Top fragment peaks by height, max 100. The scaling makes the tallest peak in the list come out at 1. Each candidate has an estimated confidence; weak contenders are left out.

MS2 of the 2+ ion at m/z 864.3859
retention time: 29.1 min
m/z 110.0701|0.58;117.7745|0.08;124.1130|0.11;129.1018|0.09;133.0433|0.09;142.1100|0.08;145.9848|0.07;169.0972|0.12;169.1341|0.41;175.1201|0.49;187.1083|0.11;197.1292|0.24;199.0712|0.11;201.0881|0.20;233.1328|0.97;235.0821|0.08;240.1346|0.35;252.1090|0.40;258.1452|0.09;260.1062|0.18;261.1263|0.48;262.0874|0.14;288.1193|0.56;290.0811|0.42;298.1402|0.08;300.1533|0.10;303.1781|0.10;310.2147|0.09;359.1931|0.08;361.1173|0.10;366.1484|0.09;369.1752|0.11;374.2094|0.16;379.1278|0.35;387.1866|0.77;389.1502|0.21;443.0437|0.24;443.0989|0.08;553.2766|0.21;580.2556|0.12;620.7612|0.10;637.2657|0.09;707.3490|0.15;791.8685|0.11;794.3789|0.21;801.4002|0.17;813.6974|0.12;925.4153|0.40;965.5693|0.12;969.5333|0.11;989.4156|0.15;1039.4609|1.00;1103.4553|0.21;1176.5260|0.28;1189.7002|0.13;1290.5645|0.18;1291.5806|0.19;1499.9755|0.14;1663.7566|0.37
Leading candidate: M[Oxidation]IINHNM[Oxidation]SAMYSQR, 55%; or M[Oxidation]IINHNMSAM[Oxidation]YSQR, 35%
Protein: Flagellin (HMPREF9195_00385, A0AA87NND2) | Location: 1-14
Peaks accounted for for the first candidate: 1039.4609 -> y9-CH4SO+ | 233.1328 -> a2+ | 110.0701 -> imm(H) | 175.1201 -> y1+ | 261.1263 -> b2+ | 925.4153 -> y8-CH4SO+ | 1176.5260 -> y10-CH4SO+ | 197.1292 -> b2-CH4SO+ | 553.2766 -> y4+ | 1103.4553 -> y9+ | 1290.5645 -> y11-CH4SO+ | 374.2094 -> b3+ | 989.4156 -> y8+ | 620.7612 -> y10++ | 303.1781 -> y2+ | 366.1484 -> internal NHN | 310.2147 -> b3-CH4SO+

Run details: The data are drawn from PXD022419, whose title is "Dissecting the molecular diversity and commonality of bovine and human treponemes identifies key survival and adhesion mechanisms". Sample details: organism: Treponema sp. T19; material: cell pellet. The digesting enzyme was trypsin. Measurements were performed with Q Exactive as the instrument.